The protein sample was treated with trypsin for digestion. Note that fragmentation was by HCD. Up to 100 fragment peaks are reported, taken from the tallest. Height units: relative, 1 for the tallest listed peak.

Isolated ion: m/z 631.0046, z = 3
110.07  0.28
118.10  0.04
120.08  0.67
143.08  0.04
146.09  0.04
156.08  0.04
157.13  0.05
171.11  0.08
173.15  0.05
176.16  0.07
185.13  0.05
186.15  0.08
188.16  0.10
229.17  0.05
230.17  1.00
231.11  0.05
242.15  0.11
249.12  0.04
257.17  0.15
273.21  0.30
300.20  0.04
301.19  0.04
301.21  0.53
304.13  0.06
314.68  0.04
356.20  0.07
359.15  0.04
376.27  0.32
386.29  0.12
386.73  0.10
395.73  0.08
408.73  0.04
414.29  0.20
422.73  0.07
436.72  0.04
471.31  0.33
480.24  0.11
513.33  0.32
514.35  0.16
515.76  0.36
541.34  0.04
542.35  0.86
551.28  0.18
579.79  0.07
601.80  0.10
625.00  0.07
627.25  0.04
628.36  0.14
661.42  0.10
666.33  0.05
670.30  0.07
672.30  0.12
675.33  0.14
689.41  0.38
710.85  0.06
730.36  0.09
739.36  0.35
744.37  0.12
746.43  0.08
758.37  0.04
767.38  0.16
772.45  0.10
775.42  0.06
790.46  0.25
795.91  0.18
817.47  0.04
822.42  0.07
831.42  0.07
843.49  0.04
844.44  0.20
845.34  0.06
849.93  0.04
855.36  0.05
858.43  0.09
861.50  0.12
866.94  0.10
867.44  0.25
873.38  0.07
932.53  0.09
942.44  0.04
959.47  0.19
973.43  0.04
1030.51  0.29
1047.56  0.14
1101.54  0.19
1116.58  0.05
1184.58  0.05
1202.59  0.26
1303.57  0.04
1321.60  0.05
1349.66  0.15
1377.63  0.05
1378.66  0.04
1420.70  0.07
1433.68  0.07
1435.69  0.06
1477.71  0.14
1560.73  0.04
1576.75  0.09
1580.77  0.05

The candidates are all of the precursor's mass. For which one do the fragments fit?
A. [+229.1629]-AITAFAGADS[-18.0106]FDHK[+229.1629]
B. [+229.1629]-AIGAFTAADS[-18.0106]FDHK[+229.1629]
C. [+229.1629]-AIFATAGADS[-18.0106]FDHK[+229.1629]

The answer is B.

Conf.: 0.90
Annotation:
376.27,y1
513.33,y2
257.17,y2^2
628.36,y3
314.68,y3^2
775.42,y4
844.44,y5
422.73,y5^2
959.47,y6
480.24,y6^2
1030.51,y7
515.76,y7^2
1101.54,y8
551.28,y8^2
1202.59,y9
601.80,y9^2
1349.66,y10
675.33,y10^2
1420.70,y11
710.85,y11^2
1477.71,y12
739.36,y12^2
795.91,y13^2
301.21,b1
414.29,b2
471.31,b3
542.35,b4
689.41,b5
790.46,b6
861.50,b7
932.53,b8
1047.56,b9
1116.58,b10
758.37,b13^2
942.44,y6-NH3
1184.58,y9-H2O
666.33,y10-H2O^2
730.36,y12-H2O^2
772.45,b6-H2O
843.49,b7-H2O
273.21,a1
386.29,a2
514.35,a4
661.42,a5
625.00,precursor-H2O^3
143.08,int AA
171.11,int IG
231.11,int FT-H2O
242.15,int IGA
249.12,int FT
359.15,int TAAD
110.07,immonium H
120.08,immonium F
230.17,intact tag